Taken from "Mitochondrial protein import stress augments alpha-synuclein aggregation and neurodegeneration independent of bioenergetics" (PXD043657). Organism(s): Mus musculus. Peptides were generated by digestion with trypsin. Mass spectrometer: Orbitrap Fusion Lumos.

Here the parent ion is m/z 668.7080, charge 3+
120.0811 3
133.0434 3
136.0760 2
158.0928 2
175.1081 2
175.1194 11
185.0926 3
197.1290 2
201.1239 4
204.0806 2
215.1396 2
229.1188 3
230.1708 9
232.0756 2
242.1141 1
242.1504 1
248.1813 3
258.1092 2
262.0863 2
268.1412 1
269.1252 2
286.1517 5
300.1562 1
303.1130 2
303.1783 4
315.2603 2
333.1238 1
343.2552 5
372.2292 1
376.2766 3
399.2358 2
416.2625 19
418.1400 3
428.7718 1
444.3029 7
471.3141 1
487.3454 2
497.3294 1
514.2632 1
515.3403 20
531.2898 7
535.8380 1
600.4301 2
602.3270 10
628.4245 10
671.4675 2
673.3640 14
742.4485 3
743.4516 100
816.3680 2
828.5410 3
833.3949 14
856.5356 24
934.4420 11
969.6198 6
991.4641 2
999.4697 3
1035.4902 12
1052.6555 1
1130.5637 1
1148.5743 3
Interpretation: (tmt)-LTAIDILTTC(cam)AADIQR
Certainty: firm
Formula: C83[13C]4H151N22[15N]O28S
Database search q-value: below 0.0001
Source protein: U5 small nuclear ribonucleoprotein 200 kDa helicase (Snrnp200, Q6P4T2)
Species: Mus musculus
Neutral mass: 2003.102 Da
Residues the ladder does not order: none
Assignments:
120.0811 3 unknown
133.0434 3 immonium C(cam)
136.0760 2 unknown
158.0928 2 y1-NH3
175.1081 2 unknown
175.1194 11 y1
185.0926 3 unknown
197.1290 2 internal LT-H2O
201.1239 4 internal ID-CO
204.0806 2 internal C(cam)A-CO
215.1396 2 internal LT
229.1188 3 internal ID
230.1708 9 cleaved tag
232.0756 2 internal C(cam)A
242.1141 1 unknown
242.1504 1 internal IQ
248.1813 3 unknown
258.1092 2 internal AAD
262.0863 2 internal TC(cam)
268.1412 1 unknown
269.1252 2 unknown
286.1517 5 y2-NH3
300.1562 1 internal AID
303.1130 2 internal C(cam)AA
303.1783 4 y2
315.2603 2 a1
333.1238 1 internal TC(cam)A
343.2552 5 b1
372.2292 1 unknown
376.2766 3 unknown
399.2358 2 y3-NH3
416.2625 19 y3
418.1400 3 internal C(cam)AAD
428.7718 1 unknown
444.3029 7 b2
471.3141 1 unknown
487.3454 2 a3
497.3294 1 b3-H2O
514.2632 1 y4-NH3
515.3403 20 b3
531.2898 7 y4
535.8380 1 unknown
600.4301 2 a4
602.3270 10 y5
628.4245 10 b4
671.4675 2 unknown
673.3640 14 y6
742.4485 3 unknown
743.4516 100 b5
816.3680 2 y7-NH3
828.5410 3 a6
833.3949 14 y7
856.5356 24 b6
934.4420 11 y8
969.6198 6 b7
991.4641 2 unknown
999.4697 3 unknown
1035.4902 12 y9
1052.6555 1 b8-H2O
1130.5637 1 y10-H2O
1148.5743 3 y10